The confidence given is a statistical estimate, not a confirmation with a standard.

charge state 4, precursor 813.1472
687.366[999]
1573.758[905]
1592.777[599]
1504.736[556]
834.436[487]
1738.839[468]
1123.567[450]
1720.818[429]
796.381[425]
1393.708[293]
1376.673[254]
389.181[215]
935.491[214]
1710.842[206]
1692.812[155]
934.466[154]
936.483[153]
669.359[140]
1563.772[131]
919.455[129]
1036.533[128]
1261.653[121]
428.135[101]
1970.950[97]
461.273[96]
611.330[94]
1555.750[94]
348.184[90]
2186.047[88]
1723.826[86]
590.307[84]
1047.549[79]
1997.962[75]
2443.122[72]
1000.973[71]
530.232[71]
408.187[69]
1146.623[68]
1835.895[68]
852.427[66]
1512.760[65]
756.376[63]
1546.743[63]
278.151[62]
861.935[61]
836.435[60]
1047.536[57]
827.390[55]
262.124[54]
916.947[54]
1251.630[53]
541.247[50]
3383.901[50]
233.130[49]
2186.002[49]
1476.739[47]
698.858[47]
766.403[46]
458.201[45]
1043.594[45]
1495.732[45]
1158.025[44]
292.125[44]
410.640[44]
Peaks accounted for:
687.366  y6
1573.758  b13-18
1504.736  b12
834.436  y7
1738.839  b14
1123.567  y10
1720.818  b14-18
796.381  b13^2
1376.673  b11
389.181  internal PYQ
935.491  y8
1710.842  a14
934.466  b7
669.359  y6-18
1036.533  y9
1261.653  b10
1970.950  y17-18
461.273  y4
611.330  b5
348.184  y3
590.307  y5
1047.549  b8
1146.623  b9
1835.895  b15
756.376  y13^2
262.124  b2
1251.630  y11
2186.002  y19-17
1476.739  a12
Leading candidate: FNVLHWHIVDDQSFPYQSTTFPELSNK (prob. 99%)
Mods: none; Precursor error: +0.9 ppm; Share of listed intensity explained: 69%; Bonds covered: 20 of 26; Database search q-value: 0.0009; Taxon: Mus musculus; Order not fixed by the main ion series: F1-N2, V3-H5, W6-H7, S25-K27

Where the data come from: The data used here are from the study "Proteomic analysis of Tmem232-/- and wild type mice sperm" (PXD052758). The analysed material came from Mus musculus. Conditions of this sample: material: sperm from caudal epididymis; time: 8 weeks old; multiplexed genotypes: Tmem232 knockout and wild type. Protease used: trypsin. MS used: timsTOF Pro. Where isotope peaks gave a fragment's charge, it was converted to its singly charged m/z.